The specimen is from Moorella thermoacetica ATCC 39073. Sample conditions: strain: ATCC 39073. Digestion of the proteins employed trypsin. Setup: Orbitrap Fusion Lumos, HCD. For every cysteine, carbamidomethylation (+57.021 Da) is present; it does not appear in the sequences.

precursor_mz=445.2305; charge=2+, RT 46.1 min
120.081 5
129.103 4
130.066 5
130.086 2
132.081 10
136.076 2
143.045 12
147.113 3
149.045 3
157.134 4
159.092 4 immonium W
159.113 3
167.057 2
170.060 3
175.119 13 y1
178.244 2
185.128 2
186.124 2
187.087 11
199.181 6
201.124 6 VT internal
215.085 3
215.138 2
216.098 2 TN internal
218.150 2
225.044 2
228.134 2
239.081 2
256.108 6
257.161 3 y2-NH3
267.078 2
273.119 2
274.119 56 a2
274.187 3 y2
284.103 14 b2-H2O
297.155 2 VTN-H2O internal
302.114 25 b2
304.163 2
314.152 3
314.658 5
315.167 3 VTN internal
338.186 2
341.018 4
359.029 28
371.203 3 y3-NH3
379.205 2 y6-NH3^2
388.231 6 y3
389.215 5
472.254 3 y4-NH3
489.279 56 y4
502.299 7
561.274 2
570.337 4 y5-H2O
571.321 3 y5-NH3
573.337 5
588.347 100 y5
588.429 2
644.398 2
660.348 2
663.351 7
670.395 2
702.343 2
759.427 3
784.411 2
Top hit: DWVTNVR, very strong, 99%
Modified residues: none | Molecular formula: C39H60N12O12 | Explained intensity: 62% | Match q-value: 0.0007